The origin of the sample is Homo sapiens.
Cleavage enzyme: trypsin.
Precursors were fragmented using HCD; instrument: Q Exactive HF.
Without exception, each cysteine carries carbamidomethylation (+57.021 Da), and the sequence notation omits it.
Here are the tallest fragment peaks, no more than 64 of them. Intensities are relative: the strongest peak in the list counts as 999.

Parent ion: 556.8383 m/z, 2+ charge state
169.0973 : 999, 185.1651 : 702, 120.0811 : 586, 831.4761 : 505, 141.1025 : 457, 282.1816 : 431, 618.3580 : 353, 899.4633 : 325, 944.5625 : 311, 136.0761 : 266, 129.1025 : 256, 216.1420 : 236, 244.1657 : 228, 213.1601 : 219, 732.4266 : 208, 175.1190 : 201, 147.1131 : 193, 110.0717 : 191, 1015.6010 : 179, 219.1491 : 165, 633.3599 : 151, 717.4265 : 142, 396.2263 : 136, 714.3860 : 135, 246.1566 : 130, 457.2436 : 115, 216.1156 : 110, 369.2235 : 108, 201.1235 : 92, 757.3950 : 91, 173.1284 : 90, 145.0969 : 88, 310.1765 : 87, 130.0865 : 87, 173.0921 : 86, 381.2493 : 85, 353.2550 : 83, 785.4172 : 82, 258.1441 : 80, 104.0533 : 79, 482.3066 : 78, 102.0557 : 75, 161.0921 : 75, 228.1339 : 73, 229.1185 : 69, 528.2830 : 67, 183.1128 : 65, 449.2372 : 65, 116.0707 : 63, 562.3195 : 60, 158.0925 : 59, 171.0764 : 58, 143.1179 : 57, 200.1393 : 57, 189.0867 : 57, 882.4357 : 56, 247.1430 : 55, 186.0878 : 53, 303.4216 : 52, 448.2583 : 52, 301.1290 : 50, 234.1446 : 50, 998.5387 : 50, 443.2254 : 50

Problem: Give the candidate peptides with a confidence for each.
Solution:
1) PALVVALSSQK: 99%

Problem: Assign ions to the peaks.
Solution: 129.1025 -> y1-H2O+ | 130.0865 -> y1-NH3+ | 141.1025 -> a2+ | 147.1131 -> y1+ | 169.0973 -> b2+ | 258.1441 -> y2-NH3+ | 282.1816 -> b3+ | 353.2550 -> a4+ | 381.2493 -> b4+ | 449.2372 -> y4+ | 562.3195 -> y5+ | 633.3599 -> y6+ | 732.4266 -> y7+

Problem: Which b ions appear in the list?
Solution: b2, b3 and b4.